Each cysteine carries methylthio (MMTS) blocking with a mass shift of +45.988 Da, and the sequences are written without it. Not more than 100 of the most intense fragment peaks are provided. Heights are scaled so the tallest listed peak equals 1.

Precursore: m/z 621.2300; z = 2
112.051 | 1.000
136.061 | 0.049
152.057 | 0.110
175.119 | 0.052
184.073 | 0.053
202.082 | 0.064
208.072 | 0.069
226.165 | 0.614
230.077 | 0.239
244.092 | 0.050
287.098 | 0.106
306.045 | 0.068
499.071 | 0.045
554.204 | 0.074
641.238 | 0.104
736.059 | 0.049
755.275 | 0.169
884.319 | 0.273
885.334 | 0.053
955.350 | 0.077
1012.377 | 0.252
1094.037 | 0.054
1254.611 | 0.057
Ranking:
* NDGAENSCTER, 0.99
PTMs: only the fixed ones; Precursor mass error: +0.5 ppm; Share of listed intensity explained: 40%; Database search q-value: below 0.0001; Protein match: General transcription factor 3C polypeptide 5 (GTF3C5, Q9Y5Q8); Protein positions: 425-435; Neutral mass: 1240.445 Da
Peaks accounted for:
| m/z | ion |
|---|---|
| 884.32 | y7 |
| 1012.38 | y9 |
| 230.08 | b2 |
| 755.28 | y6 |
| 287.10 | b3 |
| 641.24 | y5 |
| 955.35 | y8 |
| 554.20 | y4 |
| 202.08 | a2 |
| 175.12 | y1 |
| 244.09 | internal-DGA |

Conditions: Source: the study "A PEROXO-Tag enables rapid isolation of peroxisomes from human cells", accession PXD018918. Sample: Homo sapiens. Experimental condition: strain: HEK293T; material: whole-cell lysate; extract: none (whole-cell digest); pool: Control-PEROXO and HA-PEROXO cells combined, high pH fractionated. Proteolysis: trypsin. Source instrument: Q Exactive HF-X.